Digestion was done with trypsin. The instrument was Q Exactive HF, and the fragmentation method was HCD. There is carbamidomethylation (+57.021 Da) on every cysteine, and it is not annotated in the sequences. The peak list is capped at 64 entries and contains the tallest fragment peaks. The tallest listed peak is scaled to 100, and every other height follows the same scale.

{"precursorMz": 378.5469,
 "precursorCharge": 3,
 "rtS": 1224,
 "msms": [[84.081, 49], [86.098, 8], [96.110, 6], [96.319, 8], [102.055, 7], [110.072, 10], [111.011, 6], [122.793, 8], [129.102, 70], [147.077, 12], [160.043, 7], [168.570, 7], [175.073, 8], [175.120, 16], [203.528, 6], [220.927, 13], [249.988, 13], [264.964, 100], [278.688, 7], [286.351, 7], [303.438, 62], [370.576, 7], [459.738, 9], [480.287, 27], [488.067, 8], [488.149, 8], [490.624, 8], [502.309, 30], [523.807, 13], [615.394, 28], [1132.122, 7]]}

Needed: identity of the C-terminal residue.
That is arginine (R).

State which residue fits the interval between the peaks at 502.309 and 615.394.
gap=113.085; residue=leucine or isoleucine (L/I); residue mass=113.084

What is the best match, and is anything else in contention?
SSDTKIAQKR 0.99

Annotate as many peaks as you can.
K-NH3 immonium 84.081, L/I immonium 86.098, a2 147.077, b2 175.073, y1 175.120, y8++ 480.287, y4 502.309, y9++ 523.807, y5 615.394

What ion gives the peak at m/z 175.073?
m/z 175.073 is b2: the first 2 residues (SS), charge 1+.

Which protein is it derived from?
Uncharacterized protein, isoform A (Dvir\GJ13096, B4LEZ0), residues 525 to 534.

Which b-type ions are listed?
b2.